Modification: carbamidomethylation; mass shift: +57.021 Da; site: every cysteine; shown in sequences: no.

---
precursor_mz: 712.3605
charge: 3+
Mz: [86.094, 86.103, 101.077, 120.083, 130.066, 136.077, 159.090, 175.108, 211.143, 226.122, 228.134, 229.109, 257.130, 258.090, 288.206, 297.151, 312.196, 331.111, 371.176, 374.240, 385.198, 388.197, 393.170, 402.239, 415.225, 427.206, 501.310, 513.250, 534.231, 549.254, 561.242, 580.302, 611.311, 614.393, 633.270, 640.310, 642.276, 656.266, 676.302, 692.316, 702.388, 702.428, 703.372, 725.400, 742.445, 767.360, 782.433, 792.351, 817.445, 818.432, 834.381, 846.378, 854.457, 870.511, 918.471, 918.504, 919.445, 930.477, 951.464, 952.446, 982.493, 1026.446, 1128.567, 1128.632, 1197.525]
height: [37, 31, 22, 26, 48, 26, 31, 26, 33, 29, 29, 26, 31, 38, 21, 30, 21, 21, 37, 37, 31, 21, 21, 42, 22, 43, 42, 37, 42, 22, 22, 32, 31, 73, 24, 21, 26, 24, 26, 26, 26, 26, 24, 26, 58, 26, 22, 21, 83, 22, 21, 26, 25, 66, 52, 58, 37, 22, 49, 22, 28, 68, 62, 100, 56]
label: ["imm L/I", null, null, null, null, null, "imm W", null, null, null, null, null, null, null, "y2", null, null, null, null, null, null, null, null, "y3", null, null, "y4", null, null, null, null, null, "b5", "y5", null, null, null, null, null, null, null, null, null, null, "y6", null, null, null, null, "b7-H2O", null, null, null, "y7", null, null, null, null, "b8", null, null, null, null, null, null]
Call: VPVWEPQDWQQQLVNIR (secure, 99%)
PTMs: none | Calculated mass: 2134.0960 Da | Matched intensity: 21% | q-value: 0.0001 | Protein: Endonuclease III-like protein 1 (NTHL1, P78549) | Protein positions: 76-92 | Measured neutral mass: 2134.060 Da

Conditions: The sample under study is from Homo sapiens. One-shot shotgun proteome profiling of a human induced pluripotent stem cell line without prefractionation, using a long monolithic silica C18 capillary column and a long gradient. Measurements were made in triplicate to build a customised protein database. Digested with trypsin. The mass spectrometer was TripleTOF 5600.